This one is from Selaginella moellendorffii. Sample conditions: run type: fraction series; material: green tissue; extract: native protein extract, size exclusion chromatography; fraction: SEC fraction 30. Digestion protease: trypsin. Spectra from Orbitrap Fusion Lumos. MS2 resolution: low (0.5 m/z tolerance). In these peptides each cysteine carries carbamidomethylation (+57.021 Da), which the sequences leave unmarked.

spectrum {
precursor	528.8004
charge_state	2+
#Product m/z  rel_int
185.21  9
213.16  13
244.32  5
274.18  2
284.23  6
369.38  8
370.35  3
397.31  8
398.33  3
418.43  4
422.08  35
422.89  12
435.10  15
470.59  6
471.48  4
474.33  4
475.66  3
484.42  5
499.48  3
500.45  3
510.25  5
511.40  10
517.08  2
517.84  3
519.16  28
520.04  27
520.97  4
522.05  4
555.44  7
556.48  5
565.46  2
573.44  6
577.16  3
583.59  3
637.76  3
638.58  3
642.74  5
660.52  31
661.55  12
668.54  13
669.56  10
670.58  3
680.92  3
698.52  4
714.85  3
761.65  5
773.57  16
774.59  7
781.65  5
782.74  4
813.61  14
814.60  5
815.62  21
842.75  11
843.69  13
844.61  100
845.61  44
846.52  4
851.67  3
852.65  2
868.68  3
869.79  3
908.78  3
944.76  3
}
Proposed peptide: VIAISVDDPK (prob. 0.99)
Mods: none
Elemental formula: C47H81N11O16
Intensity explained: 49%
Backbone bonds with an ion: 7 of 9
Observed mass: 1055.586 Da
Residues the ladder does not order: V1-I2, P9-K10
Ions assigned:
ion	m/z
a2	185.21
b2	213.16
y2	244.32
a4	369.38
b4	397.31
b4 13C	398.33
y4	474.33
b5	484.42
b6-H2O	565.46
y5	573.44
b6	583.59
y6	660.52
y6 13C	661.55
b7	698.52
y7	773.57
y7 13C	774.59
b8	813.61
b8 13C	814.60
y8	844.61
y8 13C	845.61